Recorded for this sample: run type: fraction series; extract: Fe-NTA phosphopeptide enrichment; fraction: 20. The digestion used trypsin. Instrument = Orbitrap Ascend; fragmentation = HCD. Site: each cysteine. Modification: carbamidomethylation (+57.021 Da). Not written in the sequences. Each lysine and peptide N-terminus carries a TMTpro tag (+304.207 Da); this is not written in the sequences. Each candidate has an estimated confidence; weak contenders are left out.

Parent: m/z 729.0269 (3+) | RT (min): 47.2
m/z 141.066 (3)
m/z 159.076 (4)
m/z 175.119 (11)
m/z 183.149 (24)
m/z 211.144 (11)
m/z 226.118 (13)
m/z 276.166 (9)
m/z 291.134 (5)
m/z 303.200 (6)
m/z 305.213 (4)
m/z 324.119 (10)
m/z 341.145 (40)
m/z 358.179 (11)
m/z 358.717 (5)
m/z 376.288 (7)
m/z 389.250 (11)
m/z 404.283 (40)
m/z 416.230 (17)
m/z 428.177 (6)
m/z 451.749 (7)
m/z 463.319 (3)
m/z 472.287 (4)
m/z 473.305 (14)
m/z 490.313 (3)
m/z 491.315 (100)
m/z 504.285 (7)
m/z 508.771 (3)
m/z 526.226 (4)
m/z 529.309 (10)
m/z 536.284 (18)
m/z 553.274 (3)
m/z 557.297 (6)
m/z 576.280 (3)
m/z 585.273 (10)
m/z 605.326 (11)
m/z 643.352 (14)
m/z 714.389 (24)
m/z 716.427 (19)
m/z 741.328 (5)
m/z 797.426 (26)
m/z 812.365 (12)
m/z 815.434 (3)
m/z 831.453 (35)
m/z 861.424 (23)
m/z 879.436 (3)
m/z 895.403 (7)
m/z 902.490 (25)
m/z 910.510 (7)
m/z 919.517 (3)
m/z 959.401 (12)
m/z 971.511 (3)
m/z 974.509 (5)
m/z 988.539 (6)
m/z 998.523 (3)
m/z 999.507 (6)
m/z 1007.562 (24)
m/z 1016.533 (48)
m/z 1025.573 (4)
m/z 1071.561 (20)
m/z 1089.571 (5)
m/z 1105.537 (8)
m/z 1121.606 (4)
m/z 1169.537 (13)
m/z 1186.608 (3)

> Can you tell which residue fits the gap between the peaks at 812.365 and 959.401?
The spacing comes out at 147.036. That corresponds to methionine (M) with oxidation, residue mass 147.035.

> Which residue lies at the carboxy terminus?
Residue: arginine (R).

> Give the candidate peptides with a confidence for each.
VSPQDANPLM[Oxidation]ANGT[Phospho]LTR
Conf.: almost certain, 99%
Alternative assignments: nothing close

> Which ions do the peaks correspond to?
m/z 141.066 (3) ?
m/z 159.076 (4) ?
m/z 175.119 (11) y1
m/z 183.149 (24) int. PL-28
m/z 211.144 (11) int. PL
m/z 226.118 (13) int. PQ
m/z 276.166 (9) y2
m/z 291.134 (5) ?
m/z 303.200 (6) ?
m/z 305.213 (4) cleaved tag
m/z 324.119 (10) ?
m/z 341.145 (40) int. PQD
m/z 358.179 (11) int. PLM[Oxidation]
m/z 358.717 (5) ?
m/z 376.288 (7) a1
m/z 389.250 (11) y3
m/z 404.283 (40) b1
m/z 416.230 (17) ?
m/z 428.177 (6) int. SPQD
m/z 451.749 (7) ?
m/z 463.319 (3) a2
m/z 472.287 (4) y4-98
m/z 473.305 (14) b2-18
m/z 490.313 (3) ?
m/z 491.315 (100) b2
m/z 504.285 (7) ?
m/z 508.771 (3) ?
m/z 526.226 (4) int. PQDAN
m/z 529.309 (10) y5-98
m/z 536.284 (18) y10-98(2+)
m/z 553.274 (3) y10-64(2+)
m/z 557.297 (6) ?
m/z 576.280 (3) ?
m/z 585.273 (10) y10(2+)
m/z 605.326 (11) ?
m/z 643.352 (14) y6-98
m/z 714.389 (24) y7-98
m/z 716.427 (19) b4
m/z 741.328 (5) y6
m/z 797.426 (26) ?
m/z 812.365 (12) y7
m/z 815.434 (3) ?
m/z 831.453 (35) b5
m/z 861.424 (23) y8-98
m/z 879.436 (3) ?
m/z 895.403 (7) y8-64
m/z 902.490 (25) b6
m/z 910.510 (7) ?
m/z 919.517 (3) ?
m/z 959.401 (12) y8
m/z 971.511 (3) ?
m/z 974.509 (5) y9-98
m/z 988.539 (6) a7
m/z 998.523 (3) b7-18
m/z 999.507 (6) b7-17
m/z 1007.562 (24) ?
m/z 1016.533 (48) b7
m/z 1025.573 (4) ?
m/z 1071.561 (20) y10-98
m/z 1089.571 (5) ?
m/z 1105.537 (8) y10-64
m/z 1121.606 (4) ?
m/z 1169.537 (13) y10
m/z 1186.608 (3) ?

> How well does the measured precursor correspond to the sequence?
The deviation from the calculated m/z of 729.0263 is +0.8 ppm.

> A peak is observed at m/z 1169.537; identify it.
m/z 1169.537 is due to y10, that is, the last 10 residues (PLMANGTLTR), charge 1+.